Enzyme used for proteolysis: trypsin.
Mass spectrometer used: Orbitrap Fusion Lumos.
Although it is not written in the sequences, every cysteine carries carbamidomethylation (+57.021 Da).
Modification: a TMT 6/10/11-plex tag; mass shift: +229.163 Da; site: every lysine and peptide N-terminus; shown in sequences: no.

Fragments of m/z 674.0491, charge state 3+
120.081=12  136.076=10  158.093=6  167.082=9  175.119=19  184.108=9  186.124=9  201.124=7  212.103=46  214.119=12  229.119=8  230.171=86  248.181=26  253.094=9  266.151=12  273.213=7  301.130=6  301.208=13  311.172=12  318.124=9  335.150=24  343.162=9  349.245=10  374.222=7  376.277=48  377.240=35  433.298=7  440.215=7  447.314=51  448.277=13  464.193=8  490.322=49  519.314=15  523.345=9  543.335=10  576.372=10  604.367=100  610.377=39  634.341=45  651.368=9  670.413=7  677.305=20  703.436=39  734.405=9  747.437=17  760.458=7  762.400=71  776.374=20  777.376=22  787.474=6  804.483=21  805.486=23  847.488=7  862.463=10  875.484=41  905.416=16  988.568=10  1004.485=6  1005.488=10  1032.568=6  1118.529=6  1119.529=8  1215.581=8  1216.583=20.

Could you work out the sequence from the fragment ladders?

The precursor at m/z 674.0491, charge 3+, has a neutral mass of 2019.125 Da.

y series read C-terminus first; origin at water plus a proton (19.018):
y1 376.277: +357.259 = K(+229.16)
y2 447.314: +71.037 = A
y3 610.377: +163.063 = Y
y4 747.437: +137.060 = H
y5 862.463: +115.026 = D
y7 1032.568: +170.105 = a gap consistent with A + V, or G + L/I
Remainder from the last y ion to MH+: 987.56 = an unassigned stretch

b series read N-terminus first; origin at a proton (1.007):
b1 301.208: +300.201 = A with the terminal +229.16
b2 448.277: +147.069 = F
b3 519.314: +71.037 = A
b4 634.341: +115.027 = D
b5 762.400: +128.059 = Q
b6 875.484: +113.084 = L/I
b7 988.568: +113.084 = L/I

Partial sequence: AFADQLL[170.105]DHYAK. I and L are not distinguished.

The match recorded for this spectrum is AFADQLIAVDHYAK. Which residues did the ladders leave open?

AV weighs 170.106, for the gap of 170.105.
Total: 2019.120 Da calculated, 2019.125 Da from the precursor.

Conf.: secure, 99%
Interpreted peaks:
- 376.277: y1
- 447.314: y2
- 610.377: y3
- 747.437: y4
- 374.222: y4 2+
- 862.463: y5
- 1032.568: y7
- 301.208: b1
- 448.277: b2
- 519.314: b3
- 634.341: b4
- 762.400: b5
- 875.484: b6
- 988.568: b7
- 273.213: a1
- 734.405: a5
- 847.488: a6
- 120.081: F immonium
- 136.076: Y immonium
- 230.171: tag ion